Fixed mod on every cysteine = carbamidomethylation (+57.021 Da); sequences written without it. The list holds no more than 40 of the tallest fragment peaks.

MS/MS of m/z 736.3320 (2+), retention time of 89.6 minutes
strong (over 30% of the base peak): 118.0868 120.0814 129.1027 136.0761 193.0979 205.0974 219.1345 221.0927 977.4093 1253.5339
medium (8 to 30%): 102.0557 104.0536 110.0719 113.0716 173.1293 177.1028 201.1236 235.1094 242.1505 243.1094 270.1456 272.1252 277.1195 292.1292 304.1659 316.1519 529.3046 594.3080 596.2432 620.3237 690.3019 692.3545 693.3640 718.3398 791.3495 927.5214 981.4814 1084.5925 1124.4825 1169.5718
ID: GYAFNHTADFETV
Est. probability: 99%
Elemental formula: C67H90N16O22; Calculated monoisotopic mass: 1470.6416 Da; Share of listed intensity explained: 61%; Bond coverage: 8 of 12; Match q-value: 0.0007; From protein: Uncharacterized protein (NEMVEDRAFT_v1g186733, A7S7W1); Location: 201-213; Organism: Nematostella vectensis; Observed mass: 1470.649 Da
Interpreted peaks: 102.0557 [imm E], 110.0719 [imm H], 118.0868 [y1], 120.0814 [imm F], 136.0761 [imm Y], 193.0979 [a2], 201.1236 [y2-H2O], 219.1345 [y2], 221.0927 [b2], 235.1094 [internal-YA], 277.1195 [internal-FE], 292.1292 [b3], 690.3019 [b6], 791.3495 [b7], 977.4093 [b9], 1124.4825 [b10], 1253.5339 [b11]

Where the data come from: Taxon: Nematostella vectensis. The proteins were cleaved with trypsin. Fragmentation by HCD; spectra measured on Q Exactive.